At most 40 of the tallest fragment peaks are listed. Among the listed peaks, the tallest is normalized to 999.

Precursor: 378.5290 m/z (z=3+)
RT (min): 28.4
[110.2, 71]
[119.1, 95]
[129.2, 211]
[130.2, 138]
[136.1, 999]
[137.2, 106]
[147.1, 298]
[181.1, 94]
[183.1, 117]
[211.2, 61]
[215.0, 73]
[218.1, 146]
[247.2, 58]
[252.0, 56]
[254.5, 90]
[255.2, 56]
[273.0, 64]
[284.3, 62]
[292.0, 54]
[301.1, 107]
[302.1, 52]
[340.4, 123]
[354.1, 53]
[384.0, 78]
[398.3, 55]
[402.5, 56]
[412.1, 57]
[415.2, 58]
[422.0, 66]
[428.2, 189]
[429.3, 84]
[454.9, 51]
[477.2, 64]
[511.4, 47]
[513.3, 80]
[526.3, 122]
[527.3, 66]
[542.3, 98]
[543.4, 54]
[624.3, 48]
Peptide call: YQYHNPLAK (very strong)
PTMs: none
Calculated monoisotopic mass: 1132.5665 Da
Precursor mass error: -1.2 ppm
Marked peaks: 147.1 (y1), 218.1 (y2), 428.2 (y4), 542.3 (y5), 340.4 (y6(2+)), 422.0 (y7(2+)), 292.0 (b2), 129.2 (y1-18), 136.1 (Y immonium)

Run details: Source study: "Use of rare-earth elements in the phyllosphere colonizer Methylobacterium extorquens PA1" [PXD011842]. The sample comes from Methylorubrum extorquens PA1. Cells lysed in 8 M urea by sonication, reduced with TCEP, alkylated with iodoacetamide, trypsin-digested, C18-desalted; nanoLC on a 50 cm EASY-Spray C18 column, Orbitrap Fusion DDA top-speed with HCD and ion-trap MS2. Conditions of this sample: strain: PA1; material: bacterial cells. The peptides result from digestion with trypsin. Note that the data were acquired on Orbitrap Fusion with HCD fragmentation. Low-resolution MS/MS; allow 0.5 m/z on fragment masses.